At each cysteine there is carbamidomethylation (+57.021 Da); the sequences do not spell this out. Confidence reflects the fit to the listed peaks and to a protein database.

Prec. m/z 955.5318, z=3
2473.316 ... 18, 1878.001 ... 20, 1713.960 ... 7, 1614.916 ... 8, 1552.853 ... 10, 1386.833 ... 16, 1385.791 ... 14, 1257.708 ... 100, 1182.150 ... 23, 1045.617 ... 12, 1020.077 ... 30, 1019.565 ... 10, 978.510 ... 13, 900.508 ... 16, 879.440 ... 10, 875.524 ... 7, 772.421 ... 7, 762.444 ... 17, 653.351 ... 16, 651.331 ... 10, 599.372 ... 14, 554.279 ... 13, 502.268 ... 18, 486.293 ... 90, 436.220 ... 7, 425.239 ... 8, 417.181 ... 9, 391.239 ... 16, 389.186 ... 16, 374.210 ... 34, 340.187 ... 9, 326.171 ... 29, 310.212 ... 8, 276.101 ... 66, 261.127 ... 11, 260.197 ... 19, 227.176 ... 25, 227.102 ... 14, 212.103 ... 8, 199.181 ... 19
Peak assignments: 199.181 (a2), 227.102 (int PE), 227.176 (b2), 260.197 (y2), 261.127 (int LM(+15.99)), 276.101 (int M(+15.99)Q), 310.212 (b3-CH4SO), 326.171 (int PLD), 340.187 (int LPE), 374.210 (b3), 389.186 (int LM(+15.99)Q), 425.239 (int PLDV), 486.293 (y4), 502.268 (b4), 554.279 (int PLDVE), 599.372 (y5), 651.331 (int PLDPLD), 653.351 (int PLDVEV), 762.444 (y6), 875.524 (y7), 1019.565 (y18++), 1045.617 (y9), 1182.150 (y21++), 1257.708 (y11), 1385.791 (y12), 2473.316 (y22-H2O)
Sequence: ILM(+15.99)QPLDPLDVEVKPDGIIYLPEIK (confident)
Elemental formula: C133H218N28O39S
Intensity explained: 78%
Backbone bonds with an ion: 12 of 24
Protein match: Mitochondrial genome maintenance protein MGM101 (SMACR_00727, A0A8S8ZY26)
Protein positions: 188-212
Measured neutral mass: 2863.574 Da

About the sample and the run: Organism(s): Sordaria macrospora. Sample details: strain: R19027 (wild type); genotype: wild type; genome: PRJNA391581; material: mycelium; time: 7 days; medium: BMM liquid medium; method: trypsin digestion, pH 8. Protein digestion was performed with trypsin.